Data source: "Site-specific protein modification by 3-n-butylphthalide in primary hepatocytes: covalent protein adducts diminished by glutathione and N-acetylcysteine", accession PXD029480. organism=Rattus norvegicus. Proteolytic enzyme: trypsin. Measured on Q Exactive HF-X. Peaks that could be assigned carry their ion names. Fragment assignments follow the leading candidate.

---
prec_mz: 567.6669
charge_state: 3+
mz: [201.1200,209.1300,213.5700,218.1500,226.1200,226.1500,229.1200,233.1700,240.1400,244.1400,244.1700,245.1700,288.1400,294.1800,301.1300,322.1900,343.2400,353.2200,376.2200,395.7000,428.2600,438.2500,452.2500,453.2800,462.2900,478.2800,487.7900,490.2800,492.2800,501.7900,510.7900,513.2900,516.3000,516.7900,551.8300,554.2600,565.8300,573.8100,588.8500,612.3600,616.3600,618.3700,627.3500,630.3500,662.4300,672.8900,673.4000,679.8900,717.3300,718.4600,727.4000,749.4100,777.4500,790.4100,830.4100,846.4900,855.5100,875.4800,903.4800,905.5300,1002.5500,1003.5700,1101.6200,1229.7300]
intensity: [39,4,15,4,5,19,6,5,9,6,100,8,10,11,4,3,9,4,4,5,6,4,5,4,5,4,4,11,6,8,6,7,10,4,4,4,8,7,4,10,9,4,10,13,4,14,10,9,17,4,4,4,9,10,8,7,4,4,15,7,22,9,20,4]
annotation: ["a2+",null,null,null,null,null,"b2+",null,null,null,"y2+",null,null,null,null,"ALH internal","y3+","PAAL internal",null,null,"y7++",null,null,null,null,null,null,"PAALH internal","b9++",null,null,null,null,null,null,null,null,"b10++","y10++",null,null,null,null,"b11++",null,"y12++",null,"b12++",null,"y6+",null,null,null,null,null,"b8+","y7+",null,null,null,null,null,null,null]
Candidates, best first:
1. DIKPAALHHYLVVPK (confident)
Modified residues: none
Monoisotopic mass: 1699.9774 Da
Precursor mass error: +0.9 ppm
Backbone bonds with an ion: 9 of 14
From protein: Adenosine 5'-monophosphoramidase HINT3 (Hint3, Q8K3P7)
Protein's organism: Rattus norvegicus
Measured neutral mass: 1699.979 Da
Residues the ladder does not order: D1-I2, P4-A5, A6-H8, P14-K15